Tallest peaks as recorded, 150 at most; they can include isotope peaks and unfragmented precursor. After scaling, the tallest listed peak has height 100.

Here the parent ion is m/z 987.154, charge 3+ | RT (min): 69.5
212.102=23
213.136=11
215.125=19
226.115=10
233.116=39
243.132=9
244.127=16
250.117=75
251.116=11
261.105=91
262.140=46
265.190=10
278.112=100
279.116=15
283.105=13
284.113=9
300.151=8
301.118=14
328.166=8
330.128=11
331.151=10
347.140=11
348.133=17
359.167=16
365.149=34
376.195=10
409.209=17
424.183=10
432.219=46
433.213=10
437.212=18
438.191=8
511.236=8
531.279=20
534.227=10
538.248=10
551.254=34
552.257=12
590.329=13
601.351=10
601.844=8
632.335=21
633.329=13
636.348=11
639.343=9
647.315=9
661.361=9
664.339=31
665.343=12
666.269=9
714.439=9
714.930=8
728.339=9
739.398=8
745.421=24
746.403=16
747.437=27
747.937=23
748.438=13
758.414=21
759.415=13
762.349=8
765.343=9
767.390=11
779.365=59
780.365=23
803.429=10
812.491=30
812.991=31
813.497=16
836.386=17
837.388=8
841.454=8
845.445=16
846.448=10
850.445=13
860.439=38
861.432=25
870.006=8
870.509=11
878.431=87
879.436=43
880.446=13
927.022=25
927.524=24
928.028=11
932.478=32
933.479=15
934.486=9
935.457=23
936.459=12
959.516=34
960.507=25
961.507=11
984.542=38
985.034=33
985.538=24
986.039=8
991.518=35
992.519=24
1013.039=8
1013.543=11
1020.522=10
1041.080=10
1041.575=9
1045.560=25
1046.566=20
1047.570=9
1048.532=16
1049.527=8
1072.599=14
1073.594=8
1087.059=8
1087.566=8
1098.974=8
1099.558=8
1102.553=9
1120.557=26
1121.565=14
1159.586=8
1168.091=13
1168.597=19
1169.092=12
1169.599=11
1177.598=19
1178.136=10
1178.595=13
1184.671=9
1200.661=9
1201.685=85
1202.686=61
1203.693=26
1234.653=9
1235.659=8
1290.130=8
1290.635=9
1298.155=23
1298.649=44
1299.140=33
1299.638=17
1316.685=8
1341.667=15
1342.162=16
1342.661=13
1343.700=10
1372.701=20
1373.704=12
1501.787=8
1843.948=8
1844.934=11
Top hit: NYSPYYNTIDDLKD(cam)QIVDLTVGNNK
Conf.: favoured
Measured neutral mass: 2958.440 Da
Assignments:
ion	m/z
y2-NH3	244.13
a2	250.12
b2	278.11
b2 M+1	279.12
b3-H2O	347.14
b3	365.15
internal PYY	424.18
y4	432.22
y5	531.28
y6	632.34
y7	745.42
y8	860.44
y9	959.52
y18-H2O++	1020.52
y10	1072.60
y10 M+1	1073.59
y20-NH3++	1159.59
y20++	1168.09
y20++ M+1	1168.60
y20++ M+2	1169.09
y20++ M+3	1169.60
y11	1200.66
y22++	1298.16
y22++ M+1	1298.65
y22++ M+2	1299.14
y22++ M+3	1299.64
y23++	1341.67
y23++ M+1	1342.16
y23++ M+2	1342.66
y12	1372.70
y12 M+1	1373.70
y16	1843.95

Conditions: The sample is from Mus musculus. Recorded for this sample: extract: anti-Kv1.2 immunoprecipitate (CHAPS-solubilised). The proteins were cleaved with trypsin. Instrument | Q Exactive.